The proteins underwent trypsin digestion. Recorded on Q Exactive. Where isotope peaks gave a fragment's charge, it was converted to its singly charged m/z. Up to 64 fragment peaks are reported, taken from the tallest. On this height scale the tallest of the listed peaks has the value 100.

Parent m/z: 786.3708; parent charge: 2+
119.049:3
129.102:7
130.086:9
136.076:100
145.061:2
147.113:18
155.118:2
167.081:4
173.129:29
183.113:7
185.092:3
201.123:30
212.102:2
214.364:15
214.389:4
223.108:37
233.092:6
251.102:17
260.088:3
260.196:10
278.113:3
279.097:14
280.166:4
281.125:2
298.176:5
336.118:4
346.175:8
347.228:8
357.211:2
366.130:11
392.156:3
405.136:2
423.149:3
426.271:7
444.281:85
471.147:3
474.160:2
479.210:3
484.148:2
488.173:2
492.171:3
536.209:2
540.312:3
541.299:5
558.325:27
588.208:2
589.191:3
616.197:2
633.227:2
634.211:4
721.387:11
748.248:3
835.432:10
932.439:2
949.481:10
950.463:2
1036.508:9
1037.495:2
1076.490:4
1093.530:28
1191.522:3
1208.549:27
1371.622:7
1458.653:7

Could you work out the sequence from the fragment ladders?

Precursor m/z 786.3708, charge 2+, neutral mass 1570.727 Da.

The y ions, taken from the C-terminus, build up from water plus a proton (19.018):
y1 147.113: +128.095 = K
y2 260.196: +113.083 = L/I
y3 347.228: +87.032 = S
y4 444.281: +97.053 = P
y5 558.325: +114.044 = N
y6 721.387: +163.062 = Y
y7 835.432: +114.045 = N
y8 949.481: +114.049 = N
y9 1036.508: +87.027 = S
y10 1093.530: +57.022 = G
y11 1208.549: +115.019 = D
y12 1371.622: +163.073 = Y
y13 1458.653: +87.031 = S
Between the last y ion and the whole peptide (MH+): 113.08 = L/I

b-ion series, N-terminus onward, starting at 1.007 (a proton):
b2 201.123: +200.116 = a gap (could be L/I + S, or T + V, in either order)
b4 479.210: +278.087 = a gap (could be D + Y, or M + M(+15.99), in either order)

The peptide in the match is ISYDGSNNYNPSLK, at 1570.726 Da by calculation. The ladders do not distinguish L from I.

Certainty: very high
Labelled peaks: y1 147.113, y2 260.196, y3 347.228, y4 444.281, y5 558.325, y6 721.387, y7 835.432, y8 949.481, y9 1036.508, y10 1093.530, y11 1208.549, y12 1371.622, y13 1458.653, b2 201.123, b4 479.210, y1-H2O 129.102, y1-NH3 130.086, y4-H2O 426.271, y5-H2O 540.312, y5-NH3 541.299, y8-NH3 932.439, y10-NH3 1076.490, y11-NH3 1191.522, b2-H2O 183.113, b3-H2O 346.175, a2 173.129, int(GS) 145.061, int(PS-H2O) 167.081, int(PS) 185.092, int(NP) 212.102, int(SY-CO) 223.108, int(SY-H2O) 233.092, int(SY) 251.102, int(DGS) 260.088, int(NY) 278.113, int(YD) 279.097, int(PSL-H2O) 280.166, int(PSL) 298.176, int(YDG) 336.118, int(SYD) 366.130, int(NNY) 392.156, int(SYDG) 423.149, Y immonium 136.076